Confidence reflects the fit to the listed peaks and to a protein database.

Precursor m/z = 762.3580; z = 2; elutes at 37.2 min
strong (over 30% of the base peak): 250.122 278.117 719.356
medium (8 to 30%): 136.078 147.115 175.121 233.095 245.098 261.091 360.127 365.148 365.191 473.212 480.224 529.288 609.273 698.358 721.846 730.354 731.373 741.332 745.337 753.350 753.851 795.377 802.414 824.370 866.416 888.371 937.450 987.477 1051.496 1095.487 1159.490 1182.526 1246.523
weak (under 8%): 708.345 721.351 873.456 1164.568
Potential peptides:
1) M[+15.9949]PDLNAASVESAM[+15.9949]R (confidence 99%)
Chemical formula: C60H102N18O24S2
Monoisotopic mass: 1522.6756 Da
Explained intensity: 29%
Cleavages seen: 9 of 13
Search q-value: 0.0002
Fragment assignments: 175.121 y1; 245.098 b2; 360.127 b3; 473.212 b4; 609.273 y5; 708.345 y6; 730.354 precursor-CH4SO 2+; 731.373 y7-CH4SO; 753.350 precursor-H2O 2+; 753.851 precursor-H2O 2+ 13C; 795.377 y7; 802.414 y8-CH4SO; 866.416 y8; 873.456 y9-CH4SO; 937.450 y9; 1051.496 y10
Likely also present: NYSGDVM[+15.9949]NFDM[+15.9949]AK/2 at m/z 762.32, with 147.115 y1; 278.117 b2; 365.148 b3; 365.191 y3; 741.332 y6; 888.371 y7; 1159.490 y10; 1246.523 y11

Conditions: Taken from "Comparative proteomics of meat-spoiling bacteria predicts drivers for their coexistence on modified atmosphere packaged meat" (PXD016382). Sample conditions: material: bacterial cells; medium: meat simulation medium; time: exponential growth phase. The protease here was trypsin. Recorded with HCD fragmentation (instrument: Q Exactive HF-X).